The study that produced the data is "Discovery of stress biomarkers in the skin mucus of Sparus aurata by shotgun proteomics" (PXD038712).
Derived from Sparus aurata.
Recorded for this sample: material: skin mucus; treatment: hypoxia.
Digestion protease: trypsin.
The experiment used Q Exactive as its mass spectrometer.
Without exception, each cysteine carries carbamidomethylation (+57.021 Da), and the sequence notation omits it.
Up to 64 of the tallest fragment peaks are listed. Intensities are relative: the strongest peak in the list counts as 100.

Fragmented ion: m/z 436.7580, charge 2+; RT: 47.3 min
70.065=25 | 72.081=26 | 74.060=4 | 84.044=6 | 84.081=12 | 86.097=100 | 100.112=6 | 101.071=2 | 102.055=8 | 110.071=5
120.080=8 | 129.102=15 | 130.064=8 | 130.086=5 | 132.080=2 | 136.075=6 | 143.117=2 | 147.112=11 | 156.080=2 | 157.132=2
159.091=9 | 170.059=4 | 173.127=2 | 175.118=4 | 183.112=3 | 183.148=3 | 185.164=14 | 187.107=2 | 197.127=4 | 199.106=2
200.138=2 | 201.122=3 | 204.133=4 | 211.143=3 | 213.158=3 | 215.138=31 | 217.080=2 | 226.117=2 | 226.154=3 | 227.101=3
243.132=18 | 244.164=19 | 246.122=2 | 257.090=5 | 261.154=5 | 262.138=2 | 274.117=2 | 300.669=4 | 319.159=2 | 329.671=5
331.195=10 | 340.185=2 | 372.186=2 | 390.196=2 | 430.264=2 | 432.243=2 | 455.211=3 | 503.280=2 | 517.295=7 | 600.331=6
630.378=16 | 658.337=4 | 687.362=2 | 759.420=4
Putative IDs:
  LELSVSPK [firm, 99%]
Chemical formula: C39H69N9O13
Error: -0.0 ppm
Backbone bonds with an ion: 7 of 7
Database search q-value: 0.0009
Taxon: Sparus aurata
Observed mass: 871.501 Da
Stretches of unproven order: none
Peaks accounted for:
147.112  y1
244.164  y2
331.195  y3
430.264  y4
517.295  y5
630.378  y6
759.420  y7
243.132  b2
129.102  y1-H2O
130.086  y1-NH3
226.154  y2-H2O
215.138  a2
173.127  internal-LS-CO
183.112  internal-LS-H2O
187.107  internal-SV
201.122  internal-LS
70.065  P immonium
72.081  V immonium
84.044  E-H2O immonium
84.081  K-NH3 immonium
86.097  L/I immonium
102.055  E immonium